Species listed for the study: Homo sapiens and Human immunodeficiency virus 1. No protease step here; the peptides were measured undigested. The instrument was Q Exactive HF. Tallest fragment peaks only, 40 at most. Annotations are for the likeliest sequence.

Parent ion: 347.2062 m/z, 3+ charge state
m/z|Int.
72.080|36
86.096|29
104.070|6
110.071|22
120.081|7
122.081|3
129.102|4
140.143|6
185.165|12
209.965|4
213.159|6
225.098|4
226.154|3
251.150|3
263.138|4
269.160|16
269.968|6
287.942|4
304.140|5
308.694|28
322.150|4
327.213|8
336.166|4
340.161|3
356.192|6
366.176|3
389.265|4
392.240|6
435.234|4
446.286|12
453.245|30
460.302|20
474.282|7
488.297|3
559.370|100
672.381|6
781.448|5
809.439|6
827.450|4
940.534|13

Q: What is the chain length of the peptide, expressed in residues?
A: Length: 9 residues.

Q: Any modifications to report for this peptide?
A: No, none to report.

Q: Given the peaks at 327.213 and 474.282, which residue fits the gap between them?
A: The observed gap, 147.069, agrees with the residue mass of phenylalanine (F), 147.068.

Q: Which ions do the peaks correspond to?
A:
269.160  y2
356.192  y3
453.245  y4
940.534  y8
327.213  b3
474.282  b4
251.150  y2-18
435.234  y4-18
446.286  a4
304.140  internal-PSH-18
322.150  internal-PSH
488.297  internal-ARFI
72.080  imm. V
86.096  imm. L/I
110.071  imm. H
120.081  imm. F

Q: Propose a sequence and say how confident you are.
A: VARFIPSHL
Match confidence: confident
Not ruled out: none found